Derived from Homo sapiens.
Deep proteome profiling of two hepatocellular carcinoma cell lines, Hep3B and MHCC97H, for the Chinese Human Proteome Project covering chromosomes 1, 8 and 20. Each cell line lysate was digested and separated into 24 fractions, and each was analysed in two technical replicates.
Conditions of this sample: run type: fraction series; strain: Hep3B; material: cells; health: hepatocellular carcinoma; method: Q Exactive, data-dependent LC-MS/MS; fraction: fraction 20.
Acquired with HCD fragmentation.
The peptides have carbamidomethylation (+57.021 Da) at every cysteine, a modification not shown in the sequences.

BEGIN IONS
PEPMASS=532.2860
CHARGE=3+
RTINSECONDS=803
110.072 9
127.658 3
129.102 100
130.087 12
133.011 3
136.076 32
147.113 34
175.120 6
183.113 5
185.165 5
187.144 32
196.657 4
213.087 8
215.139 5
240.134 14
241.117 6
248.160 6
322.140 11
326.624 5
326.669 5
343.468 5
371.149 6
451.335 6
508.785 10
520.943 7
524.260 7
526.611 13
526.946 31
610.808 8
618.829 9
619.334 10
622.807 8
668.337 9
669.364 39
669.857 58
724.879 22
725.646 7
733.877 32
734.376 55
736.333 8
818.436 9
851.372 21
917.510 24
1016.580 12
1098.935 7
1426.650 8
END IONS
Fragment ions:
y1-H2O: 129.102
y13++ isotope: 734.376
y12++: 669.364
y1: 147.113
y13++: 733.877
imm Y: 136.076
y8: 917.510
b13++: 724.879
b2-H2O: 240.134
parent-NH3+++: 526.611
y1-NH3: 130.087
y9: 1016.580
internal-TGY: 322.140
y11++ isotope: 619.334
y9++: 508.785
y7: 818.436
y11++: 618.829
b2-NH3: 241.117
y2: 248.160
Rank 1: KETGYVVERPSTTK - 99%
Taxon: Homo sapiens
Order taken from the database: G4-Y5, E8-T12